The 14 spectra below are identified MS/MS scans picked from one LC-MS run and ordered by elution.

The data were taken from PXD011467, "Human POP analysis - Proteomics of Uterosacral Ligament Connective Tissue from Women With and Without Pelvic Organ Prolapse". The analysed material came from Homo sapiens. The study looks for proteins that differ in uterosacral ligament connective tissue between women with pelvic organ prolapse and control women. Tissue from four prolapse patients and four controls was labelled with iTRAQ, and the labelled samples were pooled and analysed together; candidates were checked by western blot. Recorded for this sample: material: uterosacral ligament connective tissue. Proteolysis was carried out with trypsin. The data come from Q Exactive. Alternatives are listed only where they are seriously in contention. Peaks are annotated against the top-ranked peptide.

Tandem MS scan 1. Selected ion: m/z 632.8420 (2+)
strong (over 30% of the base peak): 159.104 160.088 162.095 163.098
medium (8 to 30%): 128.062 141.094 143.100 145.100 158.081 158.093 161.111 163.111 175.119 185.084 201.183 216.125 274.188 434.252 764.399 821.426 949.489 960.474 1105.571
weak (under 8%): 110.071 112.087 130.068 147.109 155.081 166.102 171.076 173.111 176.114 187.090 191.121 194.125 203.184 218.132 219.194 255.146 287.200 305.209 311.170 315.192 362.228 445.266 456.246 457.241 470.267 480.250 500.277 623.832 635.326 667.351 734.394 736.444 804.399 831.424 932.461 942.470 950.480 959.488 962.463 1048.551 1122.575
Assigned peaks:
y1 175.119
y2 274.188
y7 831.424
b1 434.252
b3 635.326
b4 734.394
y1-NH3 158.093
p-H2O²⁺ 623.832
Imm-R-NH3 112.087
whole tag 305.209
Likeliest peptide: (+304.21)-ESNVQEVR (confidence 90%)
Explained intensity: 11% | Order not fixed by the main ion series: S2-N3, Q5-E6

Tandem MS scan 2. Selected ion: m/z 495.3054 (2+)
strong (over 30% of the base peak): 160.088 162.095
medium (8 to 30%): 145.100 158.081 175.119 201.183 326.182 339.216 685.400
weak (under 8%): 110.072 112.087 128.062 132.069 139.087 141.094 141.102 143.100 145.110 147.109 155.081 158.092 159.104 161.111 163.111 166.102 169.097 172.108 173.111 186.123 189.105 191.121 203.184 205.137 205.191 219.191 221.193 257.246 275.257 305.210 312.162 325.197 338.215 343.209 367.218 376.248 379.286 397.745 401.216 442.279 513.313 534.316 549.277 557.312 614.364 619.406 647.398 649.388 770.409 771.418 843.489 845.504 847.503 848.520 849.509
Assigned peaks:
y1 175.119
y3 343.209
y5 513.313
y6 614.364
b1 376.248
b3 534.316
b4 647.398
y1-NH3 158.092
y3-H2O 325.197
y3-NH3 326.182
a4 619.406
Imm-R-NH3 112.087
whole tag 305.210
Likeliest peptide: (+304.21)-ATGIPAR (confidence 90%)
Explained intensity: 15% | Order not fixed by the main ion series: P5-A6

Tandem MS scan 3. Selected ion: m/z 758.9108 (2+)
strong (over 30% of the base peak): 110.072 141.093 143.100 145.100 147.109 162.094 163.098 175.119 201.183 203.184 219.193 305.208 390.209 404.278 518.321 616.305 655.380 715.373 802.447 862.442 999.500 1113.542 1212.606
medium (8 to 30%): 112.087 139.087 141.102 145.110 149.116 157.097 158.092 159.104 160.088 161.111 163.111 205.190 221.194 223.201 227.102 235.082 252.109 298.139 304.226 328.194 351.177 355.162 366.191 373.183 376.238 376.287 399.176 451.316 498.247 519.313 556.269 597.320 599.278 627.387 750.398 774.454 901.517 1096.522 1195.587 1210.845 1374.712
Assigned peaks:
y1 175.119
y4 390.209
y6 616.305
y7 715.373
y8 862.442
y9 999.500
y10 1113.542
b1 404.278
b2 518.321
b3 655.380
b4 802.447
b5 901.517
y1-NH3 158.092
y4-NH3 373.183
y6-NH3 599.278
y10-NH3 1096.522
a1 376.287
a3 627.387
a4 774.454
p-NH3²⁺ 750.398
internal PE 227.102
internal NH 252.109
internal PEA 298.139
internal PEAG 355.162
internal NHF 399.176
internal NHFV 498.247
Imm-H 110.072
Imm-R-NH3 112.087
Likeliest peptide: (+304.21)-VNHFVPEAGSR (confidence 99%)
Explained intensity: 52% | Protein: Collagen alpha-3(VI) chain (COL6A3, P12111) | Species: Homo sapiens | Order not fixed by the main ion series: P6-E7, A8-S10

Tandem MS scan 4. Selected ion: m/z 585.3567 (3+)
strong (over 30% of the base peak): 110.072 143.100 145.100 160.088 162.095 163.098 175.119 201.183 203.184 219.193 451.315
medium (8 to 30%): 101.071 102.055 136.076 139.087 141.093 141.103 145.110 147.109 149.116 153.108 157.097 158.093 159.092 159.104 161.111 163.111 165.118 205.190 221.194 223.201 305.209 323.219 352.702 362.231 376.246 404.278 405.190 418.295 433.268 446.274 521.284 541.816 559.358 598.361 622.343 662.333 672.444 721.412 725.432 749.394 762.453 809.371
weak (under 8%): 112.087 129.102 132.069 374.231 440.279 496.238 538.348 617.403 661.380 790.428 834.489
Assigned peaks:
y1 175.119
y4 446.274
y5 559.358
y6 672.444
y8²⁺ 617.403
b2 521.284
b4²⁺ 541.816
b5²⁺ 598.361
y1-NH3 158.093
Imm-E 102.055
Imm-R-NH3 112.087
Likeliest peptide: (+304.21)-TDK(+304.21)ELIATVR (confidence 90%)
Explained intensity: 13% | Protein: Flotillin-2 (FLOT2, Q14254) | Species: Homo sapiens | Order not fixed by the main ion series: T1-D2, K3-E4, A7-V9

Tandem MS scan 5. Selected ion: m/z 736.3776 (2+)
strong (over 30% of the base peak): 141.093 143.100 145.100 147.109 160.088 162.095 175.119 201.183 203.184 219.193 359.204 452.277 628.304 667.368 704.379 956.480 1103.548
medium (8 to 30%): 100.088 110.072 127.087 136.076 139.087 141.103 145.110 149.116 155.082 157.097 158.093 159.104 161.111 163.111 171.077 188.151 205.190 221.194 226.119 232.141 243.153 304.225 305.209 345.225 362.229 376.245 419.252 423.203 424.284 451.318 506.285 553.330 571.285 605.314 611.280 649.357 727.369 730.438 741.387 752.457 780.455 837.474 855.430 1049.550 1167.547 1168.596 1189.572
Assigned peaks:
y1 175.119
y3 423.203
b1 452.277
b2 553.330
b3 667.368
b4 780.455
b5 837.474
b7 1049.550
y1-NH3 158.093
y3-CH4SO 359.204
y5-CH4SO 571.285
y6-CH4SO 628.304
y7-CH4SO 741.387
y8-CH4SO 855.430
y9-CH4SO 956.480
b3-H2O 649.357
a1 424.284
a4 752.457
p-CH4SO²⁺ 704.379
p-H2O²⁺ 727.369
Likeliest peptide: (+304.21)-FTNIGPDTM(+15.99)R (confidence 99%)
Explained intensity: 37% | Protein: Fibronectin (FN1, P02751) | Species: Homo sapiens | Order not fixed by the main ion series: P6-D7, T8-M9

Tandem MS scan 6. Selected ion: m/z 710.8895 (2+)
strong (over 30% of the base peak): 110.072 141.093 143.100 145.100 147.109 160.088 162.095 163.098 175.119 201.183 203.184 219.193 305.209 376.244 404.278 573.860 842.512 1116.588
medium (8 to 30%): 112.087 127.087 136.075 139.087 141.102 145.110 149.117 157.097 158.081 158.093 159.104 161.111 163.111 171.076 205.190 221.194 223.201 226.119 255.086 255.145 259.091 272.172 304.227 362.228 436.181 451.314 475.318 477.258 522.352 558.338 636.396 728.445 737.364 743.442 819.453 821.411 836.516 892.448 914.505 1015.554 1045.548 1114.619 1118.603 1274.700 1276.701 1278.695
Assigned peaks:
y1 175.119
y7 728.445
y9 914.505
y10 1045.548
b1 376.244
b5 821.411
b6 892.448
y1-NH3 158.093
Imm-R-NH3 112.087
Likeliest peptide: (+304.21)-AMGEQAVALAR (confidence 90%)
Explained intensity: 13% | Protein: Propionyl-CoA carboxylase alpha chain, mitochondrial (PCCA, P05165) | Species: Homo sapiens | Order not fixed by the main ion series: G3-E4, V7-A10

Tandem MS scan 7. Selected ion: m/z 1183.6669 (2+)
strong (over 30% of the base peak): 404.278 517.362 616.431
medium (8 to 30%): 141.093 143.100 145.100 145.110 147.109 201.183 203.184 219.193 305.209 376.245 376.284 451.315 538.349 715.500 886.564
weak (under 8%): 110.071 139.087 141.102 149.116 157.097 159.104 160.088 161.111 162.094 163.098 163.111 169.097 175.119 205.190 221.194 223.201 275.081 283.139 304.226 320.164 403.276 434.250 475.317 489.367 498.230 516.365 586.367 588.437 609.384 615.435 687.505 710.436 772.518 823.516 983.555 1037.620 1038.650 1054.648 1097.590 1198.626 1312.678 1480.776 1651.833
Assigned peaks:
y1 451.315
y2 538.349
y3 609.384
y4 710.436
y5 823.516
y6 983.555
y7 1097.590
y8 1198.626
y9 1312.678
y11 1480.776
y13 1651.833
b1 404.278
b2 517.362
b3 616.431
b4 715.500
b5 772.518
b6 886.564
b8 1054.648
b8-NH3 1037.620
a1 376.284
a2 489.367
a3 588.437
a4 687.505
internal PA-CO 141.102
internal VG 157.097
internal PA 169.097
internal NC(+57.02) 275.081
internal NPA 283.139
internal PANTN 498.230
whole tag 305.209
Likeliest peptide: (+304.21)-VIVVGNPANTNC(+57.02)LTASK(+304.21) (confidence 99%)
Explained intensity: 64% | Protein: Malate dehydrogenase, cytoplasmic (MDH1, P40925) | Species: Homo sapiens | Order not fixed by the main ion series: P7-A8

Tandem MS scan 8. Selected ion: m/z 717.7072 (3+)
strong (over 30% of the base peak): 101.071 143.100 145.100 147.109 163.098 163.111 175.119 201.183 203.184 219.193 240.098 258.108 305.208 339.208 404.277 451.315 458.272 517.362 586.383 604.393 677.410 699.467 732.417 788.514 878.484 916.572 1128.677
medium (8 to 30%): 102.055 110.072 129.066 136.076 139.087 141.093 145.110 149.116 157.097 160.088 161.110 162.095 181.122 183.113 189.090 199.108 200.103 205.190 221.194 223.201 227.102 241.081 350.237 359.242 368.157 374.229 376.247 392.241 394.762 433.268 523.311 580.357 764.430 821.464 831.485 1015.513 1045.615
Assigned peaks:
y1 175.119
y4 458.272
y10 1015.513
b1 433.268
b4 732.417
b5 831.485
Imm-Q 101.071
Imm-E 102.055
Likeliest peptide: (+304.21)-QLGEVASFGGSNIEPSVR (confidence 90%)
Explained intensity: 11% | Protein: Dystrophin (DMD, P11532) | Species: Homo sapiens | Order not fixed by the main ion series: L2-E4, A6-F8, G9-E14, P15-V17
Likely co-fragmented peptide: (+304.21)-VLSLAQEQVGGSPEK(+304.21) [z=3] - y1 451.315, b2 517.362, y2 580.357, b3 604.393, y3 677.410, b5 788.514, y5 821.464, y6 878.484, b6 916.572, b7 1045.615

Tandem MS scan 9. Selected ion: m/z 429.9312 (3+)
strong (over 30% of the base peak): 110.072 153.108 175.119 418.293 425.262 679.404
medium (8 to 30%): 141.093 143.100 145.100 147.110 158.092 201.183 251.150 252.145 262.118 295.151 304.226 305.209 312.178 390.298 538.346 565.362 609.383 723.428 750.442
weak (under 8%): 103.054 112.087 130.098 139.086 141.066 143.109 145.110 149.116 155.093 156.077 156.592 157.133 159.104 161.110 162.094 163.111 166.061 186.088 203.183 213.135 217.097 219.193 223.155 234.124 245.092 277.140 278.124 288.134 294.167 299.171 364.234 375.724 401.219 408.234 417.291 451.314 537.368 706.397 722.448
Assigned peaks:
y1 175.119
y2 312.178
y2²⁺ 156.592
y3 425.262
y3²⁺ 213.135
y4 538.346
y5 609.383
y6 723.428
b1 418.293
b2 565.362
b3 679.404
b4 750.442
y1-NH3 158.092
y2-H2O 294.167
y2-NH3 295.151
y3-NH3 408.234
y6-NH3 706.397
a1 390.298
a2 537.368
a4 722.448
internal NA 186.088
internal IH-CO 223.155
internal FN-CO 234.124
internal IH 251.150
internal FN 262.118
internal NAI 299.171
internal IIH 364.234
Imm-H 110.072
Imm-R-NH3 112.087
Likeliest peptide: (+304.21)-LFNAIIHR (confidence 99%)
Explained intensity: 69% | Protein: Plectin (PLEC, Q15149) | Species: Homo sapiens | Order not fixed by the main ion series: none

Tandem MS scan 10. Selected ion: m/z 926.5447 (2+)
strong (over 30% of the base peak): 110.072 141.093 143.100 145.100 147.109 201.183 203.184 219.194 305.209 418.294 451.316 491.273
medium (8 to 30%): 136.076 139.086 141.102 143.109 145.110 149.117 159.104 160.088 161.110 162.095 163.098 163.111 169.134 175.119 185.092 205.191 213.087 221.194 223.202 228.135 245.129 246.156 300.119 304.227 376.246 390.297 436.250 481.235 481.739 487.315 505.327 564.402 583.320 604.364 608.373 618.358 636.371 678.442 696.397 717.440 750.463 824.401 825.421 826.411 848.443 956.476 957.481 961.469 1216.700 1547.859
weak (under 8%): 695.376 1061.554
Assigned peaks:
y1 451.316
y2 564.402
y3 678.442
b1 418.294
b2 505.327
b3 636.371
b5 848.443
b7 1061.554
b2-H2O 487.315
b3-H2O 618.358
a1 390.297
a3 608.373
whole tag 305.209
Likeliest peptide: (+304.21)-ISMPDVNLNLK(+304.21) (confidence 99%)
Explained intensity: 25% | Protein: Neuroblast differentiation-associated protein AHNAK (AHNAK, Q09666) | Species: Homo sapiens | Order not fixed by the main ion series: P4-D5, V6-N7

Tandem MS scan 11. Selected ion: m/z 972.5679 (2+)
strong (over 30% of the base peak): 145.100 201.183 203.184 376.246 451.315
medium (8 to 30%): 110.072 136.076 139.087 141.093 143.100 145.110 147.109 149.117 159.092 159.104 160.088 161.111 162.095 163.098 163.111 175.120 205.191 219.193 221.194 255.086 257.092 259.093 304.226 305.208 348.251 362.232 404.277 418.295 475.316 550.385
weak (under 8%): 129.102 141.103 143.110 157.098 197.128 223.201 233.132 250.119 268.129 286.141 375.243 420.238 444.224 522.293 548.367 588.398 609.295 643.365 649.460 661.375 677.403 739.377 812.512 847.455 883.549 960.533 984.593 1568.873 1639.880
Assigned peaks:
y1 451.315
y2 550.385
y3 649.460
y4 812.512
y5 883.549
y6 984.593
y11 1568.873
b1 376.246
b4 661.375
b5 847.455
b6 960.533
b4-H2O 643.365
a1 348.251
Imm-Y 136.076
Imm-W 159.092
whole tag 305.208
Likeliest peptide: (+304.21)-APSTWLTAYVVK(+304.21) (confidence 99%)
Explained intensity: 32% | Protein: Complement C3 (C3, P01024) | Species: Homo sapiens | Order not fixed by the main ion series: P2-T4

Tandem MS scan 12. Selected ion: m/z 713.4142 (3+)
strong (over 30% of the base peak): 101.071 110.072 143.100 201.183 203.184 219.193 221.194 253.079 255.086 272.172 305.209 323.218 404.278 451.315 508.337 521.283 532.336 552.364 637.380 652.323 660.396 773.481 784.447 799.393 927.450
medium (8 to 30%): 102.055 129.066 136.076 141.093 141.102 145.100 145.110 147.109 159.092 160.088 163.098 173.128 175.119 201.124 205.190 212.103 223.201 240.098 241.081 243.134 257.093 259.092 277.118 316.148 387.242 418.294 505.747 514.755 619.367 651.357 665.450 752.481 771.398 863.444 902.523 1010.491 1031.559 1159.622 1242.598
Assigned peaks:
y1 451.315
y2 552.364
y3 665.450
y4 752.481
b1 404.278
b2 532.336
b3 660.396
b4 773.481
b5 902.523
b6 1031.559
b7 1159.622
Imm-Q 101.071
Imm-E 102.055
whole tag 305.209
Likeliest peptide: (+304.21)-VQQLEEQVQSLTK(+304.21) (confidence 99%)
Explained intensity: 27% | Protein: EMILIN-1 (EMILIN1, Q9Y6C2) | Species: Homo sapiens | Order not fixed by the main ion series: V8-Q9
Likely co-fragmented peptide: (+304.21)-TDMFQTVDLFEGK(+304.21) [z=3] - y2 508.337, b2 521.283, y3 637.380, b3 652.323, y4 784.447, b4 799.393, b5 927.450, b8 1242.598

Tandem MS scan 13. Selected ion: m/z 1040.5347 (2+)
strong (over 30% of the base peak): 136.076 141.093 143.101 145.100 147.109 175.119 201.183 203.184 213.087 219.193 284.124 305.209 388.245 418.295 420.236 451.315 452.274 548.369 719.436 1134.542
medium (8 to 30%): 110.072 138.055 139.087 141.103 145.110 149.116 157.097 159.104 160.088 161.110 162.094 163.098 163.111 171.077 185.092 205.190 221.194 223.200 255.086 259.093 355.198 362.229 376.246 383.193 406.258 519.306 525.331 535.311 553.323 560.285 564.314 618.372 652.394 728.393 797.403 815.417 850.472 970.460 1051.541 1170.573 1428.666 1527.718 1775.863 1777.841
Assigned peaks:
y1 175.119
y4 564.314
y7 970.460
y9 1170.573
y11 1428.666
y12 1527.718
b1 406.258
b2 553.323
b3 652.394
b2-H2O 535.311
a2 525.331
Imm-Y 136.076
whole tag 305.209
Likeliest peptide: (+304.21)-TFVEESIYNEFLER (confidence 90%)
Explained intensity: 17% | Protein: Aldehyde dehydrogenase X, mitochondrial (ALDH1B1, P30837) | Species: Homo sapiens | Order not fixed by the main ion series: S6-I7, Y8-E10, F11-E13

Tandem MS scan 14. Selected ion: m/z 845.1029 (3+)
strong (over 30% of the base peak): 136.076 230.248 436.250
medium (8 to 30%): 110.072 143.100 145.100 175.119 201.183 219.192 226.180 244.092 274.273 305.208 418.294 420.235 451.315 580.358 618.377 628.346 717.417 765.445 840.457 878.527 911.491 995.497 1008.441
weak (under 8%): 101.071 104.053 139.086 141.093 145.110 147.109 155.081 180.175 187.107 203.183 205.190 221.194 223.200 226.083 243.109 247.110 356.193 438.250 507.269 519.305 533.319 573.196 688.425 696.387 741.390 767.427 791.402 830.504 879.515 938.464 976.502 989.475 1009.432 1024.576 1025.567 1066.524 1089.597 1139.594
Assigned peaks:
y1 175.119
y10 989.475
b2 507.269
b4 717.417
b6 976.502
b7 1089.597
Imm-Q 101.071
Likeliest peptide: (+304.21)-SDPLC(+57.02)VLLQDVGGGSWAELGR (confidence 90%)
Explained intensity: 8% | Protein: Copine-1 (CPNE1, Q99829) | Species: Homo sapiens | Order not fixed by the main ion series: S1-D2, P3-L4, C5-V6, L8-V11, G12-G20